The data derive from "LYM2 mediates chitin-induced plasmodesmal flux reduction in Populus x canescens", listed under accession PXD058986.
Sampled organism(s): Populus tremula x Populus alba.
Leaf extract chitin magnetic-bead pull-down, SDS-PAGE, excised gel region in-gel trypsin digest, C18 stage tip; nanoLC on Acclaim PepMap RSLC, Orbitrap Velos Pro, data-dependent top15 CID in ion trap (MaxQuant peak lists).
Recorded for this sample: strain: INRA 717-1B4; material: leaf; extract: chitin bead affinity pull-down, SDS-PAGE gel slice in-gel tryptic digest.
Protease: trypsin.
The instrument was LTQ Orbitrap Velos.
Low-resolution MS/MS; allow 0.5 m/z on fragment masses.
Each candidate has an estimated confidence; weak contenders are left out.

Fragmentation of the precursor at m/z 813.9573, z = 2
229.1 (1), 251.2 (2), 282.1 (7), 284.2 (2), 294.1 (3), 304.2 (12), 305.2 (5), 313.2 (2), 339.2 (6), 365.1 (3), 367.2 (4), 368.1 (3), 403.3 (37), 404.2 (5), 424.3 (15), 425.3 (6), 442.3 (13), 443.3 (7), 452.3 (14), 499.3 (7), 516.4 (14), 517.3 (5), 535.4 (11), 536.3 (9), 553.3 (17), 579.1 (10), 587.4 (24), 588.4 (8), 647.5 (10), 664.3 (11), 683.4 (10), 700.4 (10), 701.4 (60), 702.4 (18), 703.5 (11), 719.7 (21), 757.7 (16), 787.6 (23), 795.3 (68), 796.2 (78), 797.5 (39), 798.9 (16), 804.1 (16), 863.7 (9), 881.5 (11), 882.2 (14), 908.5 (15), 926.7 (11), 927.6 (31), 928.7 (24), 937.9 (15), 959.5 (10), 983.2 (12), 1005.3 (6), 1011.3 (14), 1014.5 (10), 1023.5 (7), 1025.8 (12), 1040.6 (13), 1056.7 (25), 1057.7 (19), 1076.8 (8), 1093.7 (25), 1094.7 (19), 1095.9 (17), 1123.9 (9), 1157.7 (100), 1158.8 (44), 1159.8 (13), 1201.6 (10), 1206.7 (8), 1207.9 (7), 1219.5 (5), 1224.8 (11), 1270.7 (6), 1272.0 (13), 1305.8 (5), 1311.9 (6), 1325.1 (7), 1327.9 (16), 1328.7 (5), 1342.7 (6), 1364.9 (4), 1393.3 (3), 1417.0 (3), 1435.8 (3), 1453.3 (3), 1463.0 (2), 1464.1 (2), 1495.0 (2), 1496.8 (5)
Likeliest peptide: EGIGITEILNAIVER
Reliability: 99%
Lower-ranked matches: none found
Molecular formula: C71H123N19O24
Theoretical neutral mass: 1625.8988 Da
Error: +0.7 ppm
Precursor neutral mass: 1625.900 Da
Order not shown by the fragments: E1-I3, E14-R15
Matched peaks: b3-H2O (282.1), y2 (304.2), b4-H2O (339.2), y3 (403.3), y3 iso1 (404.2), a5 (442.3), b5-H2O (452.3), y4-NH3 (499.3), y4 (516.4), y4 iso1 (517.3), b6-H2O (553.3), y5 (587.4), y5 iso1 (588.4), y6-H2O (683.4), b7 (700.4), y6 (701.4), y6 iso1 (702.4), b9-H2O (908.5), b9 (926.7), y8 (927.6), b10-NH3 (1023.5), b10 (1040.6), y9 (1056.7), y9 iso1 (1057.7), b11-H2O (1093.7), b11-H2O iso1 (1094.7), y10 (1157.7), y10 iso1 (1158.8), b12-H2O (1206.7), b12 (1224.8), y11 (1270.7), b13-H2O (1305.8), y12 (1327.9), y12 iso1 (1328.7), b14-NH3 (1435.8)